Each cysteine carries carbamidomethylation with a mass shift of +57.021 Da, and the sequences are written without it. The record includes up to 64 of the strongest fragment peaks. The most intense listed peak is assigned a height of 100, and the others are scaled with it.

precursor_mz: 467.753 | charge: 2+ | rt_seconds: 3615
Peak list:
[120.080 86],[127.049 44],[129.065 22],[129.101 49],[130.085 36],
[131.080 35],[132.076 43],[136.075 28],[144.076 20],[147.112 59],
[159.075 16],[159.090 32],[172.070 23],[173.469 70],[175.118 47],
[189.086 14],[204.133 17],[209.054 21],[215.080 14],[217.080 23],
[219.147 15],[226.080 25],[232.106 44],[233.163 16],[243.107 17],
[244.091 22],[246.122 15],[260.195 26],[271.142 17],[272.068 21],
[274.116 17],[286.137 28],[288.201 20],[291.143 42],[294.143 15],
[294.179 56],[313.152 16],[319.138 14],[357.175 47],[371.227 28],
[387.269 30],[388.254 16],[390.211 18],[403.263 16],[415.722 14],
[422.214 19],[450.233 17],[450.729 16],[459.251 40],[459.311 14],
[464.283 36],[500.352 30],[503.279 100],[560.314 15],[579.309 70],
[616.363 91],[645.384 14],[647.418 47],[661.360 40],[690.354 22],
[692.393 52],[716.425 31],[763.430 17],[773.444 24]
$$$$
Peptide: NQLDGLFK, firm
Formula: C42H67N11O13 | Calculated mass: 933.4920 Da | Backbone bonds with an ion: 5 of 7 | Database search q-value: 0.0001 | Neutral mass: 933.491 Da
Peak assignments:
120.080 → imm F
129.101 → y1-18
130.085 → y1-17
147.112 → y1
226.080 → b2-17
243.107 → b2
286.137 → int. LDG
294.179 → y2
357.175 → int. QLD
464.283 → y4
579.309 → y5
692.393 → y6

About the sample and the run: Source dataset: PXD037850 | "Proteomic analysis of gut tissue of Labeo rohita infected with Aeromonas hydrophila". Species of origin: Labeo rohita. SDS lysis, FASP trypsin digestion, C18 tip cleanup; 1 ug peptides on Easy-nLC 1200 with Orbitrap Fusion, 120 min gradient, DDA, label-free quantification. Recorded for this sample: material: intestine tissue; treatment: vehicle (PBS injection); time: 48 hours post infection. Digestion: trypsin. Spectra were recorded on Orbitrap Fusion using HCD fragmentation.